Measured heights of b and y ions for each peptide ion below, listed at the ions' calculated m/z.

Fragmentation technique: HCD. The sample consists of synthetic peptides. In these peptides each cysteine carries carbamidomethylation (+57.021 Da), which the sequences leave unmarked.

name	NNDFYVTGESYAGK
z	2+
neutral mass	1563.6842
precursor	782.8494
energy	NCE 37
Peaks
  147.113 <20> <y1>
  204.134 <35> <y2>
  229.093 <76> <b2>
  275.171 <55> <y3>
  344.120 <100> <b3>
  438.235 <34> <y4>
  491.188 <10> <b4>
  525.267 <41> <y5>
  654.309 <6> <y6>
  711.331 <33> <y7>
  812.378 <63> <y8>
  911.447 <38> <y9>
  1074.510 <21> <y10>
  1221.579 <4> <y11>
  1336.606 <2> <y12>

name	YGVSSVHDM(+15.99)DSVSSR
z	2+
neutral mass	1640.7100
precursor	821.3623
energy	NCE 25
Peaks
  175.119 <5> <y1>
  221.092 <8> <b2>
  320.160 <5> <b3>
  349.183 <22> <y3>
  525.219 <21> <y9 2+>
  535.283 <46> <y5>
  593.293 <7> <b6>
  618.270 <27> <y11 2+>
  661.786 <74> <y12 2+>
  711.320 <28> <y13 2+>
  730.352 <29> <b7>
  739.831 <21> <y14 2+>
  797.346 <21> <y7>
  845.379 <17> <b8>
  912.373 <47> <y8>
  1049.432 <100> <y9>
  1107.441 <28> <b10>
  1148.500 <21> <y10>
  1235.532 <7> <y11>
  1293.542 <20> <b12>
  1322.564 <8> <y12>

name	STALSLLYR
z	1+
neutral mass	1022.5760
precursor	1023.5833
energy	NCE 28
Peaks
  175.119 <100> <y1>
  260.124 <12> <b3>
  338.182 <18> <y2>
  373.208 <18> <b4>
  451.266 <14> <y3>
  460.240 <32> <b5>
  564.350 <15> <y4>
  573.324 <62> <b6>
  651.382 <13> <y5>
  686.408 <43> <b7>
  764.466 <7> <y6>
  835.504 <11> <y7>
  849.472 <14> <b8>
  936.551 <4> <y8>